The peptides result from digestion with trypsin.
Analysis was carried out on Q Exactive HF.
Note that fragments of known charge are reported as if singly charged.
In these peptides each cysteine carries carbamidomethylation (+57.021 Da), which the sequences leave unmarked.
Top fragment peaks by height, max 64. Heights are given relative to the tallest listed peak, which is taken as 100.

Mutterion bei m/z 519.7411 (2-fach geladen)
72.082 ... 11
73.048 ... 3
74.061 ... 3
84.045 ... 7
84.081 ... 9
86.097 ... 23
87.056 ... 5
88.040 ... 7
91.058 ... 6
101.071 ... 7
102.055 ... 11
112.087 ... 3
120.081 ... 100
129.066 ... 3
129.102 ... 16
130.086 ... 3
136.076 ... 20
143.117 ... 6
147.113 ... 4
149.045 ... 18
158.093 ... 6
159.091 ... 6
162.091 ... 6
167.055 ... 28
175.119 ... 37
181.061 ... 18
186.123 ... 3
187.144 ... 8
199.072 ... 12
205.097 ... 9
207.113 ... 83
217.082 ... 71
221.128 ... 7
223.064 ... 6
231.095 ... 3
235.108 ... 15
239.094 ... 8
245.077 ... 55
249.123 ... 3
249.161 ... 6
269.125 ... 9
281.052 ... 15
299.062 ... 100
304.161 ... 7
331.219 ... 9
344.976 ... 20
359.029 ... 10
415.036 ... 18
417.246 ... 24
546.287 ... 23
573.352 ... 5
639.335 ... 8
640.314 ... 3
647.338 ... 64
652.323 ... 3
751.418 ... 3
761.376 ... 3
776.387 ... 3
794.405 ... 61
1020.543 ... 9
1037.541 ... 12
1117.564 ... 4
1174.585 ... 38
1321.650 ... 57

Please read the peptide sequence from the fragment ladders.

Neutral mass 1037.468 Da (precursor m/z 519.7411, 2+).

y ladder as read from the C-terminus, with water plus a proton (19.018) as the base:
y1 175.119: +156.101 = R
y2 304.161: +129.042 = E
y3 417.246: +113.085 = L/I
y4 546.287: +129.041 = E
y5 647.338: +101.051 = T
y6 794.405: +147.067 = F
Last y ion to whole peptide (MH+): 244.07 = a mass that would fit D + E, or M(+15.99) + P

These singly charged ions give only part of the sequence: <244.07>FTELER. I and L are not distinguished.

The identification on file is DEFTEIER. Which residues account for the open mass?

- DE: calculated 244.070, observed 244.07
Total: 1037.467 Da calculated, 1037.468 Da from the precursor.

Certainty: 0.99
Fragment assignments: immonium F = 120.081 | a2 = 217.082 | y5 = 647.338 | y6 = 794.405 | b2 = 245.077 | y1 = 175.119 | y3 = 417.246 | y4 = 546.287 | immonium L/I = 86.097 | immonium E = 102.055 | y2 = 304.161 | a1 = 88.040 | FT-CO internal = 221.128 | immonium E-H2O = 84.045 | y1-NH3 = 158.093 | FT internal = 249.123 | immonium R-NH3 = 112.087 | y6-H2O = 776.387 | immonium T = 74.061